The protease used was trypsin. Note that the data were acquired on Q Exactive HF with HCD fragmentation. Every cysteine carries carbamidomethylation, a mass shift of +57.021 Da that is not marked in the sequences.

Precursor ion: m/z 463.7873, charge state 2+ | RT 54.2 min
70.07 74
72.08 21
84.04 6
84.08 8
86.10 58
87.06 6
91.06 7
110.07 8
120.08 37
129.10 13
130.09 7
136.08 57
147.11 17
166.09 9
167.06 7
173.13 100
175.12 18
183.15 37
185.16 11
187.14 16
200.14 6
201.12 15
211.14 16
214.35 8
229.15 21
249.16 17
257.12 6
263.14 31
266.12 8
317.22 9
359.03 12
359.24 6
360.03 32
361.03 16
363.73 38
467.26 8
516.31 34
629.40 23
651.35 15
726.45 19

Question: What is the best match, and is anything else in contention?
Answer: SLPLAQGIK (firm)

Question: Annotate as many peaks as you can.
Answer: imm P at 70.07 | imm Q-NH3 at 84.04 | imm K-NH3 at 84.08 | imm L/I at 86.10 | y1-H2O at 129.10 | y1-NH3 at 130.09 | y1 at 147.11 | a2 at 173.13 | int. LP-CO at 183.15 | b2 at 201.12 | int. LP at 211.14 | int. AQG at 257.12 | y3 at 317.22 | y7++ at 363.73 | int. PLAQG at 467.26 | y5 at 516.31 | y6 at 629.40 | y7 at 726.45

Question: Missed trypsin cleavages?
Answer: There are none.

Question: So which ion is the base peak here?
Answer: The peak at m/z 173.13 is assigned to a2, which represents the first 2 residues (SL), charge 1+, minus CO.

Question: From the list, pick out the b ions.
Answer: b2.